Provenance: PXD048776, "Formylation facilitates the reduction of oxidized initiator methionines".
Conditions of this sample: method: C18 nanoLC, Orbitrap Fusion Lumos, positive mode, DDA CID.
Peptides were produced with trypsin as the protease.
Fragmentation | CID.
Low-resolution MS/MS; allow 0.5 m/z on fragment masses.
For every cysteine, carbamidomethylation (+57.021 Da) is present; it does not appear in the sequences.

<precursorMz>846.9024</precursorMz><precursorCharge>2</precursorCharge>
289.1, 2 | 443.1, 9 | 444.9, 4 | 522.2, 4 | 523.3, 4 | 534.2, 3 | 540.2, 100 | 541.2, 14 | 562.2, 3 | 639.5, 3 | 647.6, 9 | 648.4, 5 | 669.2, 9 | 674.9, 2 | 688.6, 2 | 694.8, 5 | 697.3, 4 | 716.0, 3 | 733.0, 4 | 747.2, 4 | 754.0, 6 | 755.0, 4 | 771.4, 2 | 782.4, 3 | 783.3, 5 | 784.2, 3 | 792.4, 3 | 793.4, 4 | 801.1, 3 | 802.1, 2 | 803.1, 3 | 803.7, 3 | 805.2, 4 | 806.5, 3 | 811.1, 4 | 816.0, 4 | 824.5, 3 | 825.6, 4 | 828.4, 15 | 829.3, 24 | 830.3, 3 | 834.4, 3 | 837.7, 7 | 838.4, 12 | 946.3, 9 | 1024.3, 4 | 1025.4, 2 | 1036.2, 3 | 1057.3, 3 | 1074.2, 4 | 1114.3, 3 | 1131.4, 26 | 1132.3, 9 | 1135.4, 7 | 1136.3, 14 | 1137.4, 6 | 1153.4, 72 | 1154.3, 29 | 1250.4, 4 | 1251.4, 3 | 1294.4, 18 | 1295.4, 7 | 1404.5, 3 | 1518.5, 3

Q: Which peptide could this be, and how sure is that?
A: VSLVYGQM(diox)NEPPGNR (90%)

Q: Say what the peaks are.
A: 289.1: y2, 443.1: y4, 522.2: y5-H2O, 534.2: a5, 540.2: y5, 541.2: y5 iso1, 562.2: b5, 647.6: y11++, 669.2: y6, 697.3: y12++, 747.2: b7, 783.3: y7, 946.3: y8, 1024.3: b9, 1025.4: b9 iso1, 1057.3: y9-NH3, 1074.2: y9, 1114.3: y10-NH3, 1131.4: y10, 1132.3: y10 iso1, 1135.4: b10-H2O, 1136.3: b10-NH3, 1137.4: b10-NH3 iso1, 1153.4: b10, 1154.3: b10 iso1, 1250.4: b11, 1251.4: b11 iso1, 1294.4: y11, 1295.4: y11 iso1, 1404.5: b13, 1518.5: b14

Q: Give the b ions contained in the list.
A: b5, b7, b9, b10, b11, b13 and b14.